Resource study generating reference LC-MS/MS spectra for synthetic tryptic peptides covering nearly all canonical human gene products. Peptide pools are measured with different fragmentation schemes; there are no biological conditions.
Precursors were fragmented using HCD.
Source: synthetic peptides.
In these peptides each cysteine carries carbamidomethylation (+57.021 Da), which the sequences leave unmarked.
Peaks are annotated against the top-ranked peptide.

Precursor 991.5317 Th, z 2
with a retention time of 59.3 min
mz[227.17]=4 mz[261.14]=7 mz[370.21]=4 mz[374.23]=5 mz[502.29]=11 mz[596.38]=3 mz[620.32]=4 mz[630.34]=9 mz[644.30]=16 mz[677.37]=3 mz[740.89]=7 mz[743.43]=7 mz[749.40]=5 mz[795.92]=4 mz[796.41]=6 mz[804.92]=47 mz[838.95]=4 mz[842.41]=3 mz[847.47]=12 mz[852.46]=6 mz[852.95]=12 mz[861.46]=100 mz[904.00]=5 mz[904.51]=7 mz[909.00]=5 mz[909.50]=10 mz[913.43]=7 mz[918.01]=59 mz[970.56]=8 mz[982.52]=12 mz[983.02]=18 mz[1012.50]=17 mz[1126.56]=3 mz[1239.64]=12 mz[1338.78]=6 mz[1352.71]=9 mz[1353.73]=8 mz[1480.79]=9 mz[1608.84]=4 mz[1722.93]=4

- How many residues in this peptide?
  Residue count: 18.

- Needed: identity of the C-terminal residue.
  Glutamate [E].

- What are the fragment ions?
  IL internal	227.17
y2	261.14
LQQ internal	370.21
y3	374.23
y4	502.29
b12++	620.32
y5	630.34
b6	644.30
b14++	740.89
y6	743.43
b15-H2O++	795.92
b15-NH3++	796.41
b15++	804.92
b8	842.41
b16-H2O++	852.46
b16-NH3++	852.95
b16++	861.46
b17-H2O++	909.00
b17-NH3++	909.50
b9	913.43
b17++	918.01
y8	970.56
precursor-H2O++	982.52
precursor-NH3++	983.02
b10	1012.50
b11	1126.56
b12	1239.64
y12	1338.78
b13	1352.71
b14	1480.79
b15	1608.84

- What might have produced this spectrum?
  1. SGDRLDPTAVNILQQIIE (confident, 99%)